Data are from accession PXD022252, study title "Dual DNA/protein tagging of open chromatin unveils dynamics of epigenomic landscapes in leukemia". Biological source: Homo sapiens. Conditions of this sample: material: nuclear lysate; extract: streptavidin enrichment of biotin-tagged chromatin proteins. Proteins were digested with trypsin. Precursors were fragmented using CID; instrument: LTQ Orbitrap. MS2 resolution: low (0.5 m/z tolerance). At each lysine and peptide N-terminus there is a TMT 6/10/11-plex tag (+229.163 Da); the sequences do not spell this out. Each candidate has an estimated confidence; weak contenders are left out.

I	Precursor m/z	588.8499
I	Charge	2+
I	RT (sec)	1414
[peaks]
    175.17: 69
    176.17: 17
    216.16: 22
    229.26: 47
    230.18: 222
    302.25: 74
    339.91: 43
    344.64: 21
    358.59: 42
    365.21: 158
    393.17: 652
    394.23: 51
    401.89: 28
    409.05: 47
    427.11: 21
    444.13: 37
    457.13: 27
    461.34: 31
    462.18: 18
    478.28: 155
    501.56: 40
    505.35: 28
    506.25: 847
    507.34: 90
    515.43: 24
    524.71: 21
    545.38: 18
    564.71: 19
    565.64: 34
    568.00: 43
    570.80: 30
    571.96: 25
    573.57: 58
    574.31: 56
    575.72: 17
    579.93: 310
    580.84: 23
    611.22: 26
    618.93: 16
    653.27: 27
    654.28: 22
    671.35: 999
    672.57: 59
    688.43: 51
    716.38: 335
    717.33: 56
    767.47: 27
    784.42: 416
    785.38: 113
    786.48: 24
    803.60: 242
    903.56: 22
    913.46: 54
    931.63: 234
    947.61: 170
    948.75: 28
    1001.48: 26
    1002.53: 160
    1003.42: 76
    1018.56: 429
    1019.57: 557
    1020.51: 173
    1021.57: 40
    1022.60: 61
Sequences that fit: {"YLPLSQAR": "99%"}
Chemical formula: C51[13C]4H90N13[15N]O14 | Precursor error: -1.1 ppm | Matched intensity: 67% | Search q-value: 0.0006 | Source protein: Methionine synthase (MTR, Q99707) | Position in protein: 929-936 | Protein's organism: Homo sapiens | Measured neutral mass: 1175.685 Da
Peak annotations:
| m/z | ion |
|---|---|
| 671.35 | y6 |
| 506.25 | b2 |
| 393.17 | b1 |
| 784.42 | y7 |
| 716.38 | b4 |
| 579.93 | p-H2O²⁺ |
| 803.60 | b5 |
| 931.63 | b6 |
| 1002.53 | b7 |
| 365.21 | a1 |
| 478.28 | a2 |
| 785.38 | y7 M+1 |
| 507.34 | b2 M+1 |
| 1003.42 | b7 M+1 |
| 175.17 | y1 |
| 574.31 | y5 |
| 717.33 | b4 M+1 |
| 913.46 | b6-H2O |
| 394.23 | b1 M+1 |
| 688.43 | a4 |
| 444.13 | y4-NH3 |
| 461.34 | y4 |
| 767.47 | y7-NH3 |
| 653.27 | y6-H2O |
| 903.56 | a6 |